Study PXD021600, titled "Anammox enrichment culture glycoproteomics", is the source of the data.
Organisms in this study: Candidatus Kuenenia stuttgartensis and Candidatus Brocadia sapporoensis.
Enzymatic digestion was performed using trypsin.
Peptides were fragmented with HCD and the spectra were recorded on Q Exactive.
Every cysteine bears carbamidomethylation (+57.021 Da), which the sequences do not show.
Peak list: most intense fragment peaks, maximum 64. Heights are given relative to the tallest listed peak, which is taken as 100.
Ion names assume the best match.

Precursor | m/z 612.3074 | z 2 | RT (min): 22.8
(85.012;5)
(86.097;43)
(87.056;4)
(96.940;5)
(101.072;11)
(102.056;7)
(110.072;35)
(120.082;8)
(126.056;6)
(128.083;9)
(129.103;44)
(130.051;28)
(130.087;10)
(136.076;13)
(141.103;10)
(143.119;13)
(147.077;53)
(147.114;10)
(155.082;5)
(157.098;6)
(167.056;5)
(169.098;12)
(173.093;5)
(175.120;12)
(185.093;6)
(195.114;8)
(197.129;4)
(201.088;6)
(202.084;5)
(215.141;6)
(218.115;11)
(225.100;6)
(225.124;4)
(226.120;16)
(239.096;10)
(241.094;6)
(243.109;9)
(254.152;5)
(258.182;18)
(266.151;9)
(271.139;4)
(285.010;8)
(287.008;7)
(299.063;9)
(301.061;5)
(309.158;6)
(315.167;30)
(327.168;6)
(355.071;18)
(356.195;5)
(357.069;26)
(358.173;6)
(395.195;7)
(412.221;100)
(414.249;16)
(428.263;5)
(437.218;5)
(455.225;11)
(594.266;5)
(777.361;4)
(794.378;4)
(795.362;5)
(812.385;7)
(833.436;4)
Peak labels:
m/z 147.077: y1
m/z 218.115: y2
m/z 315.167: y3
m/z 412.221: y4
m/z 157.098: b2
m/z 271.139: b3
m/z 358.173: b4
m/z 455.225: b5
m/z 812.385: b8
m/z 130.051: y1-17
m/z 201.088: y2-17
m/z 395.195: y4-17
m/z 437.218: b5-18
m/z 794.378: b8-18
m/z 795.362: b8-17
m/z 129.103: a2
m/z 141.103: int. PA-28
m/z 169.098: int. PA
m/z 185.093: int. SP
m/z 195.114: int. PP
m/z 202.084: int. NS
m/z 226.120: int. PQ
m/z 266.151: int. PPA
m/z 309.158: int. PQT-18
m/z 327.168: int. PQT
m/z 87.056: immonium N
m/z 101.072: immonium Q
Leading candidate: VGNSPQTQPPAQ [near certain]
Mods: none | Calculated mass: 1222.5942 Da | Matched intensity: 53% | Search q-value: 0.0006 | From protein: Integration host factor subunit beta (ihfB, Q1Q201) | Order not shown by the fragments: V1-G2, Q6-Q8